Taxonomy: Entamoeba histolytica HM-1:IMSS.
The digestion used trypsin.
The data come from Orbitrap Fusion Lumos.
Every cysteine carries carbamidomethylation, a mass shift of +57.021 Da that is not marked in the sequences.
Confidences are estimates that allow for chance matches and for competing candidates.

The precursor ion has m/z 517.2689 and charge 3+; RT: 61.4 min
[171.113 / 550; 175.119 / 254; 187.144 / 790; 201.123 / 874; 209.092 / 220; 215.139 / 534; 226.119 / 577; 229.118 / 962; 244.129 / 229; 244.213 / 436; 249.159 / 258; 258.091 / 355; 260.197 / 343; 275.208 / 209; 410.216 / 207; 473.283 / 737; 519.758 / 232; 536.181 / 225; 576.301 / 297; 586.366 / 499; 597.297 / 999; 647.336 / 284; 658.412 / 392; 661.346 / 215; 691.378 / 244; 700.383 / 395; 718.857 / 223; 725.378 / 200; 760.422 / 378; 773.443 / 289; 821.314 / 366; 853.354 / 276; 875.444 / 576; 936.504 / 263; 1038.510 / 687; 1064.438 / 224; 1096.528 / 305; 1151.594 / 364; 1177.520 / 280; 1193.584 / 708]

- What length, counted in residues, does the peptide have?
  Its length is 13 residues.

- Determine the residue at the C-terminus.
  Lysine, i.e. K.

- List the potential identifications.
  IDKPCYDGLDLIK (0.99)

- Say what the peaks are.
  int GL: 171.113
y3^2: 187.144
a2: 201.123
b2: 229.118
int DK: 244.129
int PC: 258.091
y2: 260.197
int PCYD: 536.181
y10^2: 597.297
y6: 658.412
y11^2: 661.346
y12^2: 718.857
y7: 773.443
y8: 936.504
y9: 1096.528
b10: 1177.520
y10: 1193.584